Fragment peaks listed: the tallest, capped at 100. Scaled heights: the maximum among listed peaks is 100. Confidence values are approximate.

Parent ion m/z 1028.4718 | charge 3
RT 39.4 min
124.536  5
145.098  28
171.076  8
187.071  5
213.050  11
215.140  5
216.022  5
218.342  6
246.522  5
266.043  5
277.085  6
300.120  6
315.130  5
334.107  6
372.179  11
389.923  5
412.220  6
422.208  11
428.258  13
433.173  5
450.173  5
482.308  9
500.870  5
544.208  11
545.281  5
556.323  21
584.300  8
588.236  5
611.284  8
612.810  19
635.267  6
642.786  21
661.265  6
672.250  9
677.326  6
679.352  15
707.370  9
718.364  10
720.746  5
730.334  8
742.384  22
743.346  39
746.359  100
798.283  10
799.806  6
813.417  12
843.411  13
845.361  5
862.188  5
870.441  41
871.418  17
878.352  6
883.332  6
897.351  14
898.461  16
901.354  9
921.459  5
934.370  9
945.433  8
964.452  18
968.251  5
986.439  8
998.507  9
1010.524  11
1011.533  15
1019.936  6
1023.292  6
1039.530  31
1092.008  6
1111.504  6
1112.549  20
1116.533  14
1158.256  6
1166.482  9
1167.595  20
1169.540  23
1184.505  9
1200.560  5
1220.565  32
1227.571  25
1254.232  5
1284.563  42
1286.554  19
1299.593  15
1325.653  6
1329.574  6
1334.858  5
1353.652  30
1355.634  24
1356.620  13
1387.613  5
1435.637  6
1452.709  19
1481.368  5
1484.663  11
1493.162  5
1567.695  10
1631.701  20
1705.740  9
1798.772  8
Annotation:
215.140	y2
428.258	y4
556.323	y5
742.384	y7
813.417	y8
870.441	y9
998.507	y10
1112.549	y11
1227.571	y12
1355.634	y14
1484.663	y15
1631.701	y16
1169.540	y23++
545.281	b4
746.359	b6
843.411	b7
422.208	b7++
1039.530	b9
1167.595	b10
584.300	b10++
612.810	b11++
1353.652	b12
677.326	b12++
1452.709	b13
986.439	b18++
718.364	b13-NH3++
1011.533	a9
1325.653	a12
187.071	internal GE
277.085	internal M(ox)E
315.130	internal QGE
334.107	internal M(ox)EG
433.173	internal GEVM(ox)
Peptide: RPQYSNPPVQGEVM(ox)EGADNQGAGEQGRPV
Reliability: 0.90
Chemical formula: C127H199N41O47S | Calculated monoisotopic mass: 3082.4163 Da | Error: -7.4 ppm | Explained intensity: 47% | Backbone bonds with an ion: 19 of 28 | Taxon: Homo sapiens | Precursor neutral mass: 3082.394 Da

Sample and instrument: Organism: Homo sapiens. The sample: clinical group: histologically normal; time: fetal; material: gut; extract: basic reversed-phase peptide fractionation; method: basic reversed-phase fractionation, LTQ Orbitrap Elite; fraction: 21. The spectra were recorded with HCD fragmentation.